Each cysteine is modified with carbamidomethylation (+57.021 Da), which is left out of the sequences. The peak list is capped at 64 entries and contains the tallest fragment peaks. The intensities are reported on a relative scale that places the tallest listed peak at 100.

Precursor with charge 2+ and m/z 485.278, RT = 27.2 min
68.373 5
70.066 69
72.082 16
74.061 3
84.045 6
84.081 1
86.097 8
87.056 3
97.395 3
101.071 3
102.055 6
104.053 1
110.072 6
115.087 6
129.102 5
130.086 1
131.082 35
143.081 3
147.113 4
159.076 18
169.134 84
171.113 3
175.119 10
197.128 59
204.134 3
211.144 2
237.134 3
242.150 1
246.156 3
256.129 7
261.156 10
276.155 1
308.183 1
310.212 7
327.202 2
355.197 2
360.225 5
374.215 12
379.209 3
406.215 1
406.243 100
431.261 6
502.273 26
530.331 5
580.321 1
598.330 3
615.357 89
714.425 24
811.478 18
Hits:
1. SAPVLQQAR | 99%
Matched intensity: 87%
Backbone bonds with an ion: 7 of 8
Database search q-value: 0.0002
Protein's organism: Porites lobata
Residues whose order the peaks leave open: S1-A2
Fragment annotation:
68.373 5 unknown
70.066 69 P immonium
72.082 16 V immonium
74.061 3 unknown
84.045 6 Q-17 immonium
84.081 1 unknown
86.097 8 L/I immonium
87.056 3 unknown
97.395 3 unknown
101.071 3 Q immonium
102.055 6 unknown
104.053 1 unknown
110.072 6 unknown
115.087 6 unknown
129.102 5 unknown
130.086 1 unknown
131.082 35 a2
143.081 3 unknown
147.113 4 unknown
159.076 18 b2
169.134 84 int(PV-28)
171.113 3 unknown
175.119 10 y1
197.128 59 int(PV)
204.134 3 unknown
211.144 2 unknown
237.134 3 unknown
242.150 1 int(LQ)
246.156 3 y2
256.129 7 b3
261.156 10 unknown
276.155 1 unknown
308.183 1 y5^2
310.212 7 int(PVL)
327.202 2 a4
355.197 2 b4
360.225 5 unknown
374.215 12 y3
379.209 3 unknown
406.215 1 unknown
406.243 100 y7^2
431.261 6 unknown
502.273 26 y4
530.331 5 unknown
580.321 1 unknown
598.330 3 y5-17
615.357 89 y5
714.425 24 y6
811.478 18 y7

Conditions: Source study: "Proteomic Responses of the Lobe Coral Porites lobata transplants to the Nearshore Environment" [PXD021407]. Sample origin: Porites lobata. Sample details: material: coral fragment; extract: host S9 post-mitochondrial protein fraction, tryptic digest. The protease used was trypsin. Instrument and fragmentation method: Q Exactive, HCD.